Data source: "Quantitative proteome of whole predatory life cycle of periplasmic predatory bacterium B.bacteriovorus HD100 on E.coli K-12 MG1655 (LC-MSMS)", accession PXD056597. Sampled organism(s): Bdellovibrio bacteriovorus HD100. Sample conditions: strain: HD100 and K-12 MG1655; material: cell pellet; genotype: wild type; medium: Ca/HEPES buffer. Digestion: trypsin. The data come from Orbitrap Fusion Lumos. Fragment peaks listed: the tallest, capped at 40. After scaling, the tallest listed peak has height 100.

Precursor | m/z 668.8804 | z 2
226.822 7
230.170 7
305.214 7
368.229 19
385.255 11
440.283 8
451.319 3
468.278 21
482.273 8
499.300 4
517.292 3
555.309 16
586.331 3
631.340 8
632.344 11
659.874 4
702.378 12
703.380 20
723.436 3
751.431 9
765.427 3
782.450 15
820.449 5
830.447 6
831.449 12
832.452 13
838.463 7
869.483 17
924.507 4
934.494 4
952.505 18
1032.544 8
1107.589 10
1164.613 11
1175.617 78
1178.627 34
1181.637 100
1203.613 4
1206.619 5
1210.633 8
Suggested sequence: (+304.21)-YSPVSNPLR
Certainty: very high, 99%
Formula: C54[13C]7H98N14[15N]2O17
Monoisotopic mass: 1335.7471 Da
Error: -0.7 ppm
Matched intensity: 34%
Bond coverage: 5 of 8
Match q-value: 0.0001
Protein: Penicillin-binding protein 1A (mrcA, Q6MRC8)
Observed mass: 1335.746 Da
Order not fixed by the main ion series: P3-V4, P7-R9
Assignments:
226.822 7 ?
230.170 7 ?
305.214 7 tag ion
368.229 19 y3-NH3+
385.255 11 y3+
440.283 8 a1+
451.319 3 ?
468.278 21 b1+
482.273 8 y4-NH3+
499.300 4 y4+
517.292 3 ?
555.309 16 b2+
586.331 3 y5+
631.340 8 ?
632.344 11 ?
659.874 4 prec-H2O++
702.378 12 ?
703.380 20 ?
723.436 3 a4+
751.431 9 b4+
765.427 3 y7-NH3+
782.450 15 y7+
820.449 5 b5-H2O+
830.447 6 ?
831.449 12 ?
832.452 13 ?
838.463 7 b5+
869.483 17 y8+
924.507 4 a6+
934.494 4 b6-H2O+
952.505 18 b6+
1032.544 8 ?
1107.589 10 ?
1164.613 11 ?
1175.617 78 ?
1178.627 34 ?
1181.637 100 ?
1203.613 4 ?
1206.619 5 ?
1210.633 8 ?